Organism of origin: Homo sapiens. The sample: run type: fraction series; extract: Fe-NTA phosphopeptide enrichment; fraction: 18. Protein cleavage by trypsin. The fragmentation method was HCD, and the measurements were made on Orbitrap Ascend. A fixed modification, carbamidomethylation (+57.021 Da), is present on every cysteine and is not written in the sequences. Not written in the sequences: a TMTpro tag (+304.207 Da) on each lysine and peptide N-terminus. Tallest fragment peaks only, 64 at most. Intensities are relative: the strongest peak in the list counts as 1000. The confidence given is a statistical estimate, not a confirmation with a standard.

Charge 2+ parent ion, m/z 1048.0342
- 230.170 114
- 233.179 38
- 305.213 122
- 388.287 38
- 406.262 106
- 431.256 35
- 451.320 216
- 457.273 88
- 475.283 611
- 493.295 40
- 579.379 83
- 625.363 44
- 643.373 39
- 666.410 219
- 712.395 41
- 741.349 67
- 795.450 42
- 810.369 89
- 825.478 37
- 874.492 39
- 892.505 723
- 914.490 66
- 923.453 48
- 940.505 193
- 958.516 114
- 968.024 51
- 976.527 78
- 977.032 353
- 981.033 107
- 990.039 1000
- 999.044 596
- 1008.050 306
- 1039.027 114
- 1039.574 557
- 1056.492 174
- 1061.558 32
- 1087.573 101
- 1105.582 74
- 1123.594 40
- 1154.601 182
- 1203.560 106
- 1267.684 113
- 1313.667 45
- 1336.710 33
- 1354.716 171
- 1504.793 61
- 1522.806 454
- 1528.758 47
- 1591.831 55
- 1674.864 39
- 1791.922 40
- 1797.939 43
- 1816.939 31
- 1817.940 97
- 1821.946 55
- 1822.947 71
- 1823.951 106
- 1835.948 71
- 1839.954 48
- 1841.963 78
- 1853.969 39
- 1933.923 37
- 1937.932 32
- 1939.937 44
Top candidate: TS(+79.97)PASLDFPESQK
Confidence in the match: 0.99
Elemental formula: C77[13C]14H146N17[15N]4O32P | Monoisotopic mass: 2094.0531 Da | Mass error: +0.3 ppm | Explained intensity: 58% | Protein: Chromosome alignment-maintaining phosphoprotein 1 (CHAMP1, Q96JM3) | Residues: 458-470 | Precursor neutral mass: 2094.054 Da
What each peak is: 305.213 intact tag, 406.262 b1, 451.320 y1, 475.283 b2-H3PO4, 579.379 y2, 643.373 b4-H3PO4, 666.410 y3, 741.349 b4, 795.450 y4, 810.369 b5-H2O, 874.492 y5-H2O, 892.505 y5, 923.453 b6-H2O, 958.516 b7-H3PO4, 999.044 parent-H3PO4^2, 1039.027 parent-H2O^2, 1039.574 y6, 1056.492 b7, 1105.582 b8-H3PO4, 1154.601 y7, 1203.560 b8, 1267.684 y8, 1336.710 y9-H2O, 1354.716 y9, 1504.793 y11-H2O, 1522.806 y11, 1591.831 y12-H3PO4